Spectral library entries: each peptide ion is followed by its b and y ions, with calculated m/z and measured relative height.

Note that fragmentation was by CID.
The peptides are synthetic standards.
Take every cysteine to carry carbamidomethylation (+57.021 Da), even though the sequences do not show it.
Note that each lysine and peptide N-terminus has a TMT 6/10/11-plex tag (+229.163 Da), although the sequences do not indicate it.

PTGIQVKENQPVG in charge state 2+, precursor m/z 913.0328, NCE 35
272.160:20 "y3"
485.292:10 "b3"
514.262:10 "y5"
591.884:50 "b7²⁺"
614.348:20 "y9²⁺"
643.305:20 "y6"
656.405:110 "b8²⁺"
670.890:30 "y10²⁺"
699.401:10 "y11²⁺"
713.427:220 "b9²⁺"
726.435:60 "b5"
749.925:10 "y12²⁺"
777.456:999 "b10²⁺"
825.503:140 "b6"
875.517:599 "b12²⁺"
1000.562:80 "y7"
1099.631:60 "y8"
1182.761:20 "b7"
1227.689:20 "y9"
1311.804:10 "b8"
1397.795:10 "y11"
1425.847:20 "b9"
1553.905:30 "b10"

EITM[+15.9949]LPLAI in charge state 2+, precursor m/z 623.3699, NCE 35
413.276:631 "y4"
526.360:105 "y5"
573.345:53 "b3"
720.380:53 "b4"
833.464:999 "b5"
1043.601:158 "b7"
1114.638:53 "b8"

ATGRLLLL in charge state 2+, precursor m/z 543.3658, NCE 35
245.186:110 "y2"
301.207:120 "b1"
308.192:390 "b4²⁺"
342.742:30 "y6²⁺"
358.270:30 "y3"
364.734:140 "b5²⁺"
402.255:50 "b2"
421.276:649 "b6²⁺"
459.276:50 "b3"
477.819:999 "b7²⁺"
615.378:40 "b4"
627.455:10 "y5"
684.477:110 "y6"
728.462:10 "b5"
785.524:290 "y7"
841.546:80 "b6"
954.630:30 "b7"

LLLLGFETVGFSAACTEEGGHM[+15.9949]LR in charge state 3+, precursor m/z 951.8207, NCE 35
343.254:187 "b1"
435.238:187 "y3"
456.338:375 "b2"
523.240:125 "y9²⁺"
569.422:624 "b3"
572.297:187 "y4"
603.255:312 "y10²⁺"
629.319:250 "y5"
638.774:312 "y11²⁺"
674.293:250 "y12²⁺"
682.506:999 "b4"
686.340:937 "y6"
717.809:312 "y13²⁺"
739.528:937 "b5"
791.343:250 "y14²⁺"
815.383:687 "y7"
819.854:500 "y15²⁺"
869.388:250 "y16²⁺"
886.596:812 "b6"
919.912:437 "y17²⁺"
944.425:187 "y8"
984.433:125 "y18²⁺"
1015.639:812 "b7"
1045.473:562 "y9"
1057.967:62 "y19²⁺"
1086.478:250 "y20²⁺"
1116.687:624 "b8"
1143.020:250 "y21²⁺"
1199.562:375 "y22²⁺"
1205.504:874 "y10"
1210.112:437 "b21²⁺"
1215.755:562 "b9"
1256.104:250 "y23²⁺"
1272.776:749 "b10"
1276.541:874 "y11"
1283.630:437 "b22²⁺"
1340.172:312 "b23²⁺"
1347.578:500 "y12"
1419.845:312 "b11"
1434.610:500 "y13"
1506.877:187 "b12"
1577.914:125 "b13"
1581.678:125 "y14"
1638.700:312 "y15"
1648.951:250 "b14"

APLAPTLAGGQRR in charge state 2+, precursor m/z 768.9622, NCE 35
301.207:450 "b1"
331.220:30 "y2"
398.260:20 "b2"
429.749:110 "y8²⁺"
459.279:20 "y3"
478.275:40 "y9²⁺"
511.344:230 "b3"
513.794:50 "y10²⁺"
516.300:30 "y4"
573.322:50 "y5"
582.381:440 "b4"
618.862:669 "y12²⁺"
644.359:50 "y6"
679.434:40 "b5"
681.906:719 "b12²⁺"
757.443:20 "y7"
780.482:40 "b6"
893.566:90 "b7"
955.543:200 "y9"
964.603:90 "b8"
1021.624:50 "b9"
1026.580:60 "y10"
1078.646:20 "b10"
1139.664:10 "y11"
1206.704:70 "b11"
1236.717:280 "y12"
1362.806:999 "b12"

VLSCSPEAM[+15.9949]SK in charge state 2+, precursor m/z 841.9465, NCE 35
329.239:20 "b1"
442.323:20 "b2"
529.355:10 "b3"
689.385:10 "b4"
776.417:20 "b5"
810.423:999 "y5"
907.476:20 "y6"
1002.513:10 "b7"
1241.570:10 "y9"
1354.654:10 "y10"

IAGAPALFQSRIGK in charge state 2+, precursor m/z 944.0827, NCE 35
343.254:290 "b1"
376.276:200 "y1"
414.291:190 "b2"
433.297:50 "y2"
471.313:350 "b3"
542.350:519 "b4"
546.381:130 "y3"
589.366:10 "y8²⁺"
624.885:10 "y9²⁺"
639.403:40 "b5"
671.396:100 "b11²⁺"
673.411:210 "y10²⁺"
702.482:30 "y4"
708.930:70 "y11²⁺"
710.440:120 "b6"
727.938:40 "b12²⁺"
737.441:70 "y12²⁺"
756.448:30 "b13²⁺"
772.959:170 "y13²⁺"
789.514:130 "y5"
823.524:110 "b7"
917.573:110 "y6"
970.592:100 "b8"
1064.641:160 "y7"
1098.651:60 "b9"
1177.725:100 "y8"
1185.683:20 "b10"
1248.763:50 "y9"
1341.784:90 "b11"
1345.815:999 "y10"
1416.852:110 "y11"
1454.868:30 "b12"
1473.874:260 "y12"
1511.890:110 "b13"
1544.911:420 "y13"

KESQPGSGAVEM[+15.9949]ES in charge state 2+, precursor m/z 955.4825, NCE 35
587.428:71 "b1"
615.348:71 "b8²⁺"
650.867:250 "b9²⁺"
700.401:464 "b10²⁺"
716.471:143 "b2"
738.297:36 "y7"
764.922:785 "b11²⁺"
803.503:71 "b3"
838.440:321 "b12²⁺"
882.351:36 "y9"
902.961:999 "b13²⁺"
931.561:963 "b4"
979.404:535 "y10"
1028.614:36 "b5"
1085.635:71 "b6"
1172.668:107 "b7"
1194.494:36 "y12"
1229.689:36 "b8"
1300.726:143 "b9"
1399.795:250 "b10"
1528.837:107 "b11"

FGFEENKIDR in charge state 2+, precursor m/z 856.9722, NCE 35
290.146:10 "y2"
377.239:80 "b1"
403.230:20 "y3"
434.260:70 "b2"
502.290:20 "y6²⁺"
581.328:70 "b3"
640.346:10 "y8²⁺"
655.861:50 "b7²⁺"
668.857:40 "y9²⁺"
710.371:240 "b4"
712.403:40 "b8²⁺"
769.916:979 "b9²⁺"
839.414:420 "b5"
874.531:200 "y5"
953.457:30 "b6"
1003.573:150 "y6"
1132.616:60 "y7"
1279.684:60 "y8"
1310.714:40 "b7"
1336.706:170 "y9"
1423.799:40 "b8"
1538.826:999 "b9"

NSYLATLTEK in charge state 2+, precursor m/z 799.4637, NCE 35
344.213:160 "b1"
376.276:500 "y1"
431.245:240 "b2"
505.318:200 "y2"
584.345:30 "y8²⁺"
594.308:549 "b3"
606.366:470 "y3"
627.861:40 "y9²⁺"
707.393:549 "b4"
719.450:420 "y4"
778.430:999 "b5"
820.498:460 "y5"
879.477:290 "b6"
891.535:619 "y6"
992.561:190 "b7"
1004.619:370 "y7"
1093.609:140 "b8"
1167.682:260 "y8"
1222.652:250 "b9"
1254.714:160 "y9"

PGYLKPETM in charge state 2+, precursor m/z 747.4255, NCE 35
384.244:71 "b2"
477.201:71 "y4"
509.328:678 "b5²⁺"
547.308:214 "b3"
555.807:36 "y7²⁺"
557.855:107 "b6²⁺"
622.376:999 "b7²⁺"
660.392:214 "b4"
672.900:500 "b8²⁺"
834.459:178 "y5"
947.543:178 "y6"
1017.650:143 "b5"
1110.607:71 "y7"
1167.628:71 "y8"

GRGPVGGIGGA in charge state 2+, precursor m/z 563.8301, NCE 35
204.098:80 "y3"
287.192:40 "b1"
317.182:30 "y4"
348.721:110 "b5²⁺"
374.203:20 "y5"
377.232:110 "b6²⁺"
405.743:410 "b7²⁺"
420.738:50 "y10²⁺"
431.225:110 "y6"
443.293:140 "b2"
462.285:490 "b8²⁺"
490.796:999 "b9²⁺"
500.314:190 "b3"
519.306:929 "b10²⁺"
530.293:230 "y7"
597.367:50 "b4"
627.346:110 "y8"
684.367:150 "y9"
696.435:230 "b5"
753.457:100 "b6"
810.478:150 "b7"
840.469:90 "y10"
923.562:170 "b8"
980.584:50 "b9"

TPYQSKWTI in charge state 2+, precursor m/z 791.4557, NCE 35
331.218:350 "b1"
388.747:10 "y4²⁺"
496.292:20 "y6²⁺"
582.345:230 "b6²⁺"
591.334:60 "b3"
626.350:130 "y8²⁺"
675.385:509 "b7²⁺"
719.393:100 "b4"
725.908:639 "b8²⁺"
776.487:110 "y4"
806.425:40 "b5"
863.519:170 "y5"
991.577:100 "y6"
1154.641:40 "y7"
1163.682:10 "b6"
1251.693:999 "y8"

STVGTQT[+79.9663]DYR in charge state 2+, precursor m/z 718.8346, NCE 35
317.202:20 "b1"
338.182:999 "y2"
418.250:50 "b2"
432.168:20 "y6²⁺"
453.209:150 "y3"
460.679:10 "y7²⁺"
517.318:110 "b3"
560.737:40 "y9²⁺"
574.340:60 "b4"
634.223:50 "y4"
675.387:260 "b5"
803.446:40 "b6"
863.329:20 "y6"
920.351:50 "y7"
984.460:40 "b7"
1019.419:30 "y8"
1099.487:360 "b8"
1120.467:20 "y9"
1262.550:40 "b9"